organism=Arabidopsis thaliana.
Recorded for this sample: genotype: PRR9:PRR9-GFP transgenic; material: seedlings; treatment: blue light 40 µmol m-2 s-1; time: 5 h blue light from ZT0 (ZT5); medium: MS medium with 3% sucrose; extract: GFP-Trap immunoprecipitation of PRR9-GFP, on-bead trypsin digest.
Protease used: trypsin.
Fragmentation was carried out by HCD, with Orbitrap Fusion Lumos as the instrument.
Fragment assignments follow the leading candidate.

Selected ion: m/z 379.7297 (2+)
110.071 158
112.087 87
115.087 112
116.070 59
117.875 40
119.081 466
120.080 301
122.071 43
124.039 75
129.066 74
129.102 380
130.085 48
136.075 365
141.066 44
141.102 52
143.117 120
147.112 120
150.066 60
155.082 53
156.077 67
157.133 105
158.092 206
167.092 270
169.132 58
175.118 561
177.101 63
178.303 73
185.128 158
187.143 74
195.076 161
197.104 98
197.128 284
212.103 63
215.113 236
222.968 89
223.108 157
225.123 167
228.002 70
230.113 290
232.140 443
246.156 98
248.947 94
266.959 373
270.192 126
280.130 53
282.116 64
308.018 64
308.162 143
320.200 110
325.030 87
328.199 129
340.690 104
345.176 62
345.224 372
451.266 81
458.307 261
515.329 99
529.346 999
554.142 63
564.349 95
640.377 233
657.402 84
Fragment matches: y1+ +R (175.12), y2+ +G (232.14), y3+ +L (345.22), y4+ +I (458.31), y5+ +A (529.35), y6+ +Q (657.40), b2+ +TQ (230.11), y1-NH3+ (158.09), y2-NH3+ (215.11), y3-NH3+ (328.20), y6-NH3+ (640.38), b2-H2O+ (212.10), immonium R-NH3 (112.09)
Shortlist:
1. TQAILGR | secure
PTMs: none | Chemical formula: C32H59N11O10 | Monoisotopic mass: 757.4446 Da | Precursor mass error: +0.3 ppm | Cleavages seen: 6 of 6 | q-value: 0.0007 | Observed mass: 757.445 Da | Residues whose order the peaks leave open: none